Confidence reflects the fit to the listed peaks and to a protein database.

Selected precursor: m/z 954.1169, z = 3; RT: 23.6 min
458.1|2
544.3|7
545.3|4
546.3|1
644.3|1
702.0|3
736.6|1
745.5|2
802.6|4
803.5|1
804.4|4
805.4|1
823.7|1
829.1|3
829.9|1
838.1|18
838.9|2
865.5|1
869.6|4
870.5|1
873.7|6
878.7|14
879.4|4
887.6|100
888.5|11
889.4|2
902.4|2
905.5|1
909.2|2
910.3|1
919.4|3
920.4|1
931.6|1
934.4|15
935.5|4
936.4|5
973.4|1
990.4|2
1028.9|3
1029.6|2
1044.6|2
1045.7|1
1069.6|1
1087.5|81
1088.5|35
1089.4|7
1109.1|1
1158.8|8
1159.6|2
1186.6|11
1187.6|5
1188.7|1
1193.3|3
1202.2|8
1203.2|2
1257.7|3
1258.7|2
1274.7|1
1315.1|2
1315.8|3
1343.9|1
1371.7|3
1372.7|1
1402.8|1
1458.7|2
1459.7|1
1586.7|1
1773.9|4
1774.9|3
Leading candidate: KKEEATGSAAATEGASNAVPADC(cam)VSPEGR
Confidence: very high
Alternatives: none close
Chemical formula: C115H190N36O47S | Mass error: -0.6 ppm | Intensity explained: 74% | Protein's organism: Chlamydomonas reinhardtii | Observed mass: 2859.329 Da | Residues the ladder does not order: K1-E13, G14-A15, P20-A21, C23-V24, P26-E27, G28-R29
Peak labels: 544.3 = y10^2, 702.0 = b15^2, 745.5 = b16^2, 802.6 = b17^2, 804.4 = y7, 805.4 = y7 13C, 829.1 = b18-18^2, 838.1 = b18^2, 878.7 = b19-18^2, 887.6 = b19^2, 919.4 = y8, 920.4 = y8 13C, 1028.9 = b22^2, 1087.5 = y10, 1088.5 = y10 13C, 1158.8 = b24^2, 1186.6 = y11, 1187.6 = y11 13C, 1202.2 = b25^2, 1274.7 = b13, 1315.1 = b27^2, 1371.7 = y13, 1372.7 = y13 13C, 1458.7 = y14, 1459.7 = y14 13C, 1773.9 = b19, 1774.9 = b19 13C

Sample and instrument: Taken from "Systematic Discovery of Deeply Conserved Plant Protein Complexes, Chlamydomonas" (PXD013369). The sample was prepared from Chlamydomonas reinhardtii. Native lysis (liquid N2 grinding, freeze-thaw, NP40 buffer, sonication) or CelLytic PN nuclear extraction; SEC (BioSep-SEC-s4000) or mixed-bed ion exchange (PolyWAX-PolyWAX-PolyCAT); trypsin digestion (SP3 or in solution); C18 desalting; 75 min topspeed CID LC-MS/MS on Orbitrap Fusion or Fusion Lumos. Recorded for this sample: run type: fraction series; material: whole cells; fraction: 50. For digestion, trypsin was used. MS/MS fragmentation: CID. Fragments were measured at unit resolution, so match them within 0.5 m/z.